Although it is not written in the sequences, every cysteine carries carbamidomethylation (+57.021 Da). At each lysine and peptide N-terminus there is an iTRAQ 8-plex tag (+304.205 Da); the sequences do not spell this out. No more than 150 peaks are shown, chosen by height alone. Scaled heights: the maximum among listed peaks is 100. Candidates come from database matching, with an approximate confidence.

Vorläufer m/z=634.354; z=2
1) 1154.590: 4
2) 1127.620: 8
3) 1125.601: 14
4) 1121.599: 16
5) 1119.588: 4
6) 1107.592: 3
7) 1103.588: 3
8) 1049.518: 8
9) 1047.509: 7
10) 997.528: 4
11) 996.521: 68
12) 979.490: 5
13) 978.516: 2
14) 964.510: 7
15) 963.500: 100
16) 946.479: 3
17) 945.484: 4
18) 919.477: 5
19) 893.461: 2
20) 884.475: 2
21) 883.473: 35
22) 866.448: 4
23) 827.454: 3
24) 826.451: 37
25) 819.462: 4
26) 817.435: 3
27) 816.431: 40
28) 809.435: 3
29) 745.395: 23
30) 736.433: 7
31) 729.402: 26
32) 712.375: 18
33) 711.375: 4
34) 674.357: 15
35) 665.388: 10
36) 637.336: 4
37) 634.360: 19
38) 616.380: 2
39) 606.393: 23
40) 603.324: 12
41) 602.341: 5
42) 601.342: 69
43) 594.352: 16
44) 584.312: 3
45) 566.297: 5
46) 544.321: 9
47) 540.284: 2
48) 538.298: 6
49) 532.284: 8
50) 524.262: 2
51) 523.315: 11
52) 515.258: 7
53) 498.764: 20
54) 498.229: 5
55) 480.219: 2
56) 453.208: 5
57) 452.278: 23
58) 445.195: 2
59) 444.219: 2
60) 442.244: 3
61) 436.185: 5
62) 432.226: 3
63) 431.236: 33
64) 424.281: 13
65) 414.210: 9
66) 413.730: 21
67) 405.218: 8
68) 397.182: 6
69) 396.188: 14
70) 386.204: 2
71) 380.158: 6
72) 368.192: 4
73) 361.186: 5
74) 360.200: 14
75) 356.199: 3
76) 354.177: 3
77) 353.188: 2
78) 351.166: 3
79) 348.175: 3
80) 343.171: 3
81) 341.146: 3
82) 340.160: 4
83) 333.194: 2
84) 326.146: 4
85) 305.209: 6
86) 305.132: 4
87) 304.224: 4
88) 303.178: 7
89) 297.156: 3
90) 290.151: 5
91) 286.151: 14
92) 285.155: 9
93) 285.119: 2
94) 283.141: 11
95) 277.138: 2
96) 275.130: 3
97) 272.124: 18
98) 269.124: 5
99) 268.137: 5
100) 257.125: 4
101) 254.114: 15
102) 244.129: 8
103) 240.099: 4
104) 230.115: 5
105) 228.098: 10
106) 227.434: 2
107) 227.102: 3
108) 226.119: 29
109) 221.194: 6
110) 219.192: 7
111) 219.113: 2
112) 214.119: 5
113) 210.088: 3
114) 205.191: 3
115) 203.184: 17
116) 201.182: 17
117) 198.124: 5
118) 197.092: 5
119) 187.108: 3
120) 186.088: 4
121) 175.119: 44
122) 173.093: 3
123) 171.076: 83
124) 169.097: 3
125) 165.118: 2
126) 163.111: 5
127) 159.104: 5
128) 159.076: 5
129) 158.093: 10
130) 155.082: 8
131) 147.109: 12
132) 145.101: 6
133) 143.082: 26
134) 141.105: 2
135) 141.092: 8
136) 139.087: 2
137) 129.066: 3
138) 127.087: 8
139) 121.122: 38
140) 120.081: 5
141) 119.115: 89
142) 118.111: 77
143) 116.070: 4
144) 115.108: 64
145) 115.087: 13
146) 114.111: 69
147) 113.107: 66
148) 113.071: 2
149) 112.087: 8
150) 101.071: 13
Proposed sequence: FAAAATQQR
Certainty: 99%
Calculated mass: 1266.6987 Da | Share of listed intensity explained: 43% | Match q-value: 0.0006
Assignments: 101.071 = Q immonium | 112.087 = R-NH3 immonium | 113.107 = tag reporter | 114.111 = tag reporter | 115.108 = tag reporter | 118.111 = tag reporter | 119.115 = tag reporter | 121.122 = tag reporter | 158.093 = y_1-NH3 | 175.119 = y_1 | 214.119 = int. AAA | 226.119 = int. AAT-H2O | 244.129 = int. AAT | 285.155 = int. AAAA | 286.151 = y_2-NH3 | 303.178 = y_2 | 414.210 = y_3-NH3 | 424.281 = a_1 | 431.236 = y_3 | 452.278 = b_1 | 515.258 = y_4-NH3 | 523.315 = b_2 | 532.284 = y_4 | 594.352 = b_3 | 603.324 = y_5 | 634.360 = parent^2+ | 665.388 = b_4 | 674.357 = y_6 | 736.433 = b_5 | 745.395 = y_7 | 816.431 = y_8 | 817.435 = y_8 isotope | 819.462 = b_6-H2O

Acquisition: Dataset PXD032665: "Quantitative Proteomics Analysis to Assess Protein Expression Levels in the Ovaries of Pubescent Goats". Sampled organism(s): Capra hircus. The sample: strain: Anhui white goat; material: ovary; itraq mix: prepubertal and pubertal ovaries. Digestion enzyme: trypsin. The spectra were recorded on Q Exactive HF.